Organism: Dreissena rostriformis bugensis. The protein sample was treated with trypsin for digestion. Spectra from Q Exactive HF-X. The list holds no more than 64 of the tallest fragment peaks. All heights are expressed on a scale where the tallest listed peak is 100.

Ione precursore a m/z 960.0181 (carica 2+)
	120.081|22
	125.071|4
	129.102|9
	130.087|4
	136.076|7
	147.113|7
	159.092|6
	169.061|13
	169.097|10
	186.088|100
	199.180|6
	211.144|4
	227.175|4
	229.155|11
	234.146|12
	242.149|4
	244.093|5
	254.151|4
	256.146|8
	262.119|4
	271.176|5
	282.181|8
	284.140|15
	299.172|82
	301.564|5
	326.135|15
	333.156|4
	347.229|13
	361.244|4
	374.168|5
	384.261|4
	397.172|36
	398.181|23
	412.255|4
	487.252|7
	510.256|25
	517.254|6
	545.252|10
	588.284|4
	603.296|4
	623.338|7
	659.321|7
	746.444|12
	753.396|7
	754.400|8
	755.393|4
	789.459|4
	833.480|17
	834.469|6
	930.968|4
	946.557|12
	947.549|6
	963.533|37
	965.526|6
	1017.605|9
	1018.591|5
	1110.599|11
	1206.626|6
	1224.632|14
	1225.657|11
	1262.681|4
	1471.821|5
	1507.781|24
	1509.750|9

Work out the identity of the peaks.
imm. F (120.08); y1-18 (129.10); y1-17 (130.09); y1 (147.11); imm. W (159.09); b2-17 (169.06); b2 (186.09); int. II-28 (199.18); int. IP (211.14); int. II (227.18); int. QI (242.15); int. PW-28 (256.15); int. NF (262.12); a3 (271.18); int. PW (284.14); b3 (299.17); y3 (361.24); a4 (384.26); int. PWN (398.18); b4 (412.26); int. PWNF (545.25); int. PINMF (603.30); y6 (753.40); int. PWNFPI (755.39); y8 (963.53); y9 (1110.60); y10-18 (1206.63); y10 (1224.63); y12 (1507.78)

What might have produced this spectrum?
GQIIPWNFPINMFTLK
How sure: secure, 99%

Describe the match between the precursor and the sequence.
+2.2 ppm, based on a calculated m/z of 960.0160.

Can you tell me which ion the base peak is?
The identity of the m/z 186.088 peak is b2: the first 2 residues (GQ), charge 1+.

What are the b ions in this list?
b2, b3 and b4.

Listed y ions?
y1, y3, y6, y8, y9, y10 and y12.